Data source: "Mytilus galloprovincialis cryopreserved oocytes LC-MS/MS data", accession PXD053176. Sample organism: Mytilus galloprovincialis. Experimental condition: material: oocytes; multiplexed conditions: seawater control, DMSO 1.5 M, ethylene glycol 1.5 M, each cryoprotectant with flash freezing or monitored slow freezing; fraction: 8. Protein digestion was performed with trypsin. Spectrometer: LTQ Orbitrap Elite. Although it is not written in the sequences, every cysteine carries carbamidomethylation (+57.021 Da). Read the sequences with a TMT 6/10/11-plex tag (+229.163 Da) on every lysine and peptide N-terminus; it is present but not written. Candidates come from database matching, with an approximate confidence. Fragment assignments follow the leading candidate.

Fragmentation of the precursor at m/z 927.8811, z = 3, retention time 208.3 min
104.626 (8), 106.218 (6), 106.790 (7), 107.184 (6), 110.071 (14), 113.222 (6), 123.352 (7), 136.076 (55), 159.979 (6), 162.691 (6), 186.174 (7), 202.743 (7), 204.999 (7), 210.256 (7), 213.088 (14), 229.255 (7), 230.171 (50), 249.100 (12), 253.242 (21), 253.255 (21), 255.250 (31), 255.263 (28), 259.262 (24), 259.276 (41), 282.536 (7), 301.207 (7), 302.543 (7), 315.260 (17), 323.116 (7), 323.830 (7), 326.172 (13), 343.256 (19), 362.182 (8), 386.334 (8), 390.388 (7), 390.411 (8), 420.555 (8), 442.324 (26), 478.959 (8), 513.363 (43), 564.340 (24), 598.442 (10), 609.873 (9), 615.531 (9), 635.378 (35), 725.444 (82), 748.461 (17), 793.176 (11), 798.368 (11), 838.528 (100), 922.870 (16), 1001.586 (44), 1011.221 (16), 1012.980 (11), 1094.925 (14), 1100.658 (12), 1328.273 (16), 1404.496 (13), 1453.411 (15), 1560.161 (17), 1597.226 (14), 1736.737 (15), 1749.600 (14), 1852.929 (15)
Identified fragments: 564.34 y3 +GMK | 635.38 y4 +A | 748.46 y5 +L | 343.26 b1 +I | 442.32 b2 +V | 513.36 b3 +A | 725.44 b5 +PD | 838.53 b6 +L | 1001.59 b7 +Y | 1100.66 b8 +V | 315.26 a1 | 213.09 internal PD | 326.17 internal PDL | 110.07 immonium H | 136.08 immonium Y | 230.17 tag ion
Sequences that fit: {"IVAPDLYVAVGISGAIQHLAGMK": 0.90}
Molecular formula: C122[13C]8H215N29[15N]2O33S; Calculated monoisotopic mass: 2780.6028 Da; Share of listed intensity explained: 50%; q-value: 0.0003; Measured neutral mass: 2780.621 Da; Order not shown by the fragments: P4-D5, A9-H18, G21-K23